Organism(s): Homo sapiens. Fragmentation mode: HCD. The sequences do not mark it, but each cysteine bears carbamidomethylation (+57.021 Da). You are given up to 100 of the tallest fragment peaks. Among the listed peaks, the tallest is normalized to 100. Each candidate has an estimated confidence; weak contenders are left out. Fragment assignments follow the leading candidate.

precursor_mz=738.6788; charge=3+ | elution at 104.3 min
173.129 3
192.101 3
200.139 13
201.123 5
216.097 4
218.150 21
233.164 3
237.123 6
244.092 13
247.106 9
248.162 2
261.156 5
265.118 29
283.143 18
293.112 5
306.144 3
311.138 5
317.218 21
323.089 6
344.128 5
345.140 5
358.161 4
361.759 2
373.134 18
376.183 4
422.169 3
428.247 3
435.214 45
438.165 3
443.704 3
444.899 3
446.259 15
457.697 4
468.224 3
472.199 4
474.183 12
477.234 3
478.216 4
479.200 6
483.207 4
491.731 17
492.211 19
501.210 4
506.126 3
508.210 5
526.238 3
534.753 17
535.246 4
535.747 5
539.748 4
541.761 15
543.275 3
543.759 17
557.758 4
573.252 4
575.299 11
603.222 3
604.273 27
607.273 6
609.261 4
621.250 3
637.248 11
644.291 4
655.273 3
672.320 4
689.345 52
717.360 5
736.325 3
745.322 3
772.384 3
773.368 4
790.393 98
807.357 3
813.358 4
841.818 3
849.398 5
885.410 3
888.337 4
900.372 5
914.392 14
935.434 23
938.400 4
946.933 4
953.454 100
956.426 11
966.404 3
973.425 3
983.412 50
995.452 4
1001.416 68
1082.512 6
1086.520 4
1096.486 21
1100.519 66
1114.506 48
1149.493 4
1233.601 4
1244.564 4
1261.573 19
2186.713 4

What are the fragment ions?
{"200.139": "y2-18", "201.123": "y2-17", "216.097": "internal TN", "218.150": "y2", "237.123": "internal YT-28", "244.092": "internal NE", "247.106": "internal YT-18", "265.118": "internal YT", "283.143": "internal FY-28", "311.138": "internal FY", "317.218": "y3", "345.140": "internal TNE", "358.161": "internal EEV", "373.134": "internal NEE", "428.247": "y4-18", "446.259": "y4", "457.697": "b6(2+)", "468.224": "y8-18(2+)", "474.183": "internal TNEE", "477.234": "y8(2+)", "492.211": "b7-18(2+)", "501.210": "b7(2+)", "541.761": "y9-18(2+)", "557.758": "b8(2+)", "575.299": "y5", "672.320": "y6-17", "689.345": "y6", "772.384": "y7-18", "773.368": "y7-17", "790.393": "y7", "914.392": "b6", "935.434": "y8-18", "953.454": "y8", "973.425": "a7", "983.412": "b7-18", "1001.416": "b7", "1082.512": "y9-18", "1096.486": "b8-18", "1100.519": "y9", "1114.506": "b8", "1244.564": "b9-17", "1261.573": "b9"}

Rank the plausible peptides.
  (ac)-FYCKLCSLFYTNEEVAK (confidence 0.99)

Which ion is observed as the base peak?
m/z 953.454 corresponds to y8, i.e. the last 8 residues (YTNEEVAK), charge 1+.